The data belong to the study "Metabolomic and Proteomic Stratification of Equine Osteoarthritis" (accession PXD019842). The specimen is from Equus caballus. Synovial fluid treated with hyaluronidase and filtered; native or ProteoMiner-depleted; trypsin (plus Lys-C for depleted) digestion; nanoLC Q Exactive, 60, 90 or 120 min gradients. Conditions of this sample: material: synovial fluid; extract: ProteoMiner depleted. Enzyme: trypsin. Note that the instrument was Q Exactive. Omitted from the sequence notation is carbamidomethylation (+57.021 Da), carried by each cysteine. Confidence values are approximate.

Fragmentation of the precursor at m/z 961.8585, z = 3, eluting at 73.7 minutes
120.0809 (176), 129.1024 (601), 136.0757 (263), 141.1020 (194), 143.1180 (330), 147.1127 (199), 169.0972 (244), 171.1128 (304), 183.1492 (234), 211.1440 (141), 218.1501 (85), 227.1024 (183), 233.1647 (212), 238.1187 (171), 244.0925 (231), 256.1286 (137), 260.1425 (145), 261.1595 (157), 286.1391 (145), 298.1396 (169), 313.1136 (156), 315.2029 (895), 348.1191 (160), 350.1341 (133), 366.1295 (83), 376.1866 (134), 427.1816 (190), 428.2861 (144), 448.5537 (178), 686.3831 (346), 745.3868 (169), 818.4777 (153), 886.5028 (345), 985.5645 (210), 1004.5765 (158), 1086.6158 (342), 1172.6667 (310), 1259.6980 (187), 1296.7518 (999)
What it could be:
1. AVDQSVLLMKPEAELSPASVYNLLPAK (confidence 0.90)
Chemical formula: C130H215N31O40S
Calculated mass: 2882.5463 Da
Share of listed intensity explained: 46%
Bonds covered: 10 of 26
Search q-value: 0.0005
Protein match: Alpha-2-macroglobulin (A2M, F6QAD8)
Protein positions: 601-627
Observed mass: 2882.554 Da
Fragment annotation:
120.0809 176 ?
129.1024 601 y1-H2O
136.0757 263 immonium Y
141.1020 194 ?
143.1180 330 a2
147.1127 199 y1
169.0972 244 ?
171.1128 304 b2
183.1492 234 ?
211.1440 141 ?
218.1501 85 y2
227.1024 183 ?
233.1647 212 ?
238.1187 171 int. SPA-H2O
244.0925 231 ?
256.1286 137 int. SPA
260.1425 145 ?
261.1595 157 ?
286.1391 145 b3
298.1396 169 int. PEA
313.1136 156 ?
315.2029 895 y3
348.1191 160 ?
350.1341 133 ?
366.1295 83 ?
376.1866 134 ?
427.1816 190 int. PEAE
428.2861 144 y4
448.5537 178 ?
686.3831 346 ?
745.3868 169 ?
818.4777 153 y7
886.5028 345 ?
985.5645 210 ?
1004.5765 158 y9
1086.6158 342 ?
1172.6667 310 y11
1259.6980 187 y12
1296.7518 999 ?